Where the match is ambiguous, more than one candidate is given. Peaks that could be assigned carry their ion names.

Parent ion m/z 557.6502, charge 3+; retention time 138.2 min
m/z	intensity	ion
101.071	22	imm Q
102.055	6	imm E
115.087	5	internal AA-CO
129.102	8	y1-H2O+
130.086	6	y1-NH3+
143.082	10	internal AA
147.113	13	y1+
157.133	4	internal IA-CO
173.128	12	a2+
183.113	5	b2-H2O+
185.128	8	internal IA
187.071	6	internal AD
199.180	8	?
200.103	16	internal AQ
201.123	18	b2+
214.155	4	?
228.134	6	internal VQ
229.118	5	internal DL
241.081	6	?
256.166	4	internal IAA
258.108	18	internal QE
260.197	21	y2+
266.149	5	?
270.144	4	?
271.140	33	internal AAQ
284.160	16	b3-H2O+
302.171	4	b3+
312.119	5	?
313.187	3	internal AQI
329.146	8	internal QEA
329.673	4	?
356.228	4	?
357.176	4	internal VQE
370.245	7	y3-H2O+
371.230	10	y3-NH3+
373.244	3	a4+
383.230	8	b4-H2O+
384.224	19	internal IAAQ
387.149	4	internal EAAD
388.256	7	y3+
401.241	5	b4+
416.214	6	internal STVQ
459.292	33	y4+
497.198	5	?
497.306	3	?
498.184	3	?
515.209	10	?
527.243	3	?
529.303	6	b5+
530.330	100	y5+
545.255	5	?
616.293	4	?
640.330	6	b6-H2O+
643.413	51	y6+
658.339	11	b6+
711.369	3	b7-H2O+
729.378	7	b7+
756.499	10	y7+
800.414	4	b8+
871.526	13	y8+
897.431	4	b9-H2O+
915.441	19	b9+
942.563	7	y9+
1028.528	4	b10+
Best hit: ISTVQEAADLIAAQIK
Estimated probability: 99%
Alternative assignments: n/a
Modified residues: none; Calculated monoisotopic mass: 1669.9251 Da; Precursor error: +2.2 ppm; Backbone bonds with an ion: 14 of 15; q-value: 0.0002; Source protein: Acyl carrier protein (D9Q98_006087, A0A9D4TX75); Protein positions: 99-114; Species: Chlorella vulgaris; Observed mass: 1669.929 Da

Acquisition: Species of origin: Chlorella vulgaris. The study compares protein extraction from the green alga Chlorella vulgaris by classical microwave treatment and by a self-developed spark discharge (plasma), and looks at protein modifications to judge which method is gentler. Proteins were recovered from the supernatant and the pellet, processed either directly after treatment or after 2 h incubation on ice. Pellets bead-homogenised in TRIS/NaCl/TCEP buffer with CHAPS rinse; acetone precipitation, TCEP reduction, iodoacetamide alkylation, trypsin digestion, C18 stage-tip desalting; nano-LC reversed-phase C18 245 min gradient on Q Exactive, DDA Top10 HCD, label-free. Conditions of this sample: material: whole cells; treatment: spark discharge; extract: pellet; time: directly processed. Cleaved with trypsin. Mass spectrometer Q Exactive, fragmentation HCD.